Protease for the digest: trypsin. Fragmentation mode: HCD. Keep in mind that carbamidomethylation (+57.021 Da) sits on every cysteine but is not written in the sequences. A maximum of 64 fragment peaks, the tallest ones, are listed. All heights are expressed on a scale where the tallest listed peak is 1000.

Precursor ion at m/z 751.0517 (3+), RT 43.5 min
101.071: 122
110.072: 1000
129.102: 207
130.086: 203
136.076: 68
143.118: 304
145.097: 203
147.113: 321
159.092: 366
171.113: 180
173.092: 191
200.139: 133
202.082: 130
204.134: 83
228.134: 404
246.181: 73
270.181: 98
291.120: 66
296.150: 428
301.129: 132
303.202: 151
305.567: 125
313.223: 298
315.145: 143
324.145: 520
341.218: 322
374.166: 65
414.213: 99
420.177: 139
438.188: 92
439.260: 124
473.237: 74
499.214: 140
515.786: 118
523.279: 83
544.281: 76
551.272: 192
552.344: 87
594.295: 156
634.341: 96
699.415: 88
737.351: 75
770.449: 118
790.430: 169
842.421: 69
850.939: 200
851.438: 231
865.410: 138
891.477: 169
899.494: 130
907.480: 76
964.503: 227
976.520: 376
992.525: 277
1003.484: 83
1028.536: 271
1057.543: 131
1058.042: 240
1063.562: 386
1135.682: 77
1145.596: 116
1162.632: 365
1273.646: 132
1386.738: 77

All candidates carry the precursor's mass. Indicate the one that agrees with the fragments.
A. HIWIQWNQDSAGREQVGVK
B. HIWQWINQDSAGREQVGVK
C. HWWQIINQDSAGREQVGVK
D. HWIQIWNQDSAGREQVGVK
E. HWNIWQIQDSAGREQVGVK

Answer: E
The b and y ions that match come to 9 for A, 8 for B, 10 for C, 10 for D and 17 for E.

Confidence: 0.99
Identified fragments: [(101.071, "immonium Q"), (110.072, "immonium H"), (129.102, "y(1)-H2O"), (130.086, "y(1)-NH3"), (147.113, "y(1)"), (159.092, "immonium W"), (246.181, "y(2)"), (296.150, "a(2)"), (301.129, "internal WN"), (303.202, "y(3)"), (315.145, "internal WQ"), (324.145, "b(2)"), (414.213, "internal WNI"), (420.177, "b(3)-H2O"), (438.188, "b(3)"), (515.786, "y(10)++"), (523.279, "a(4)"), (551.272, "b(4)"), (737.351, "b(5)"), (842.421, "y(15)-NH3++"), (850.939, "y(15)++"), (851.438, "y(15)++ M+1"), (865.410, "b(6)"), (907.480, "y(16)++"), (964.503, "y(17)++"), (1003.484, "b(17)++"), (1057.543, "y(18)++"), (1058.042, "y(18)++ M+1"), (1145.596, "y(11)"), (1273.646, "y(12)"), (1386.738, "y(13)")]
Probable co-eluting peptide: AVGIVATTGVSTEIGK, charge 2, m/z 751.92; its peaks: b(2) 171.113, y(2) 204.134, b(3) 228.134, b(4) 341.218, y(6) 634.341, b(9) 770.449, y(8) 790.430, y(9) 891.477, y(10) 992.525, y(11) 1063.562, y(12) 1162.632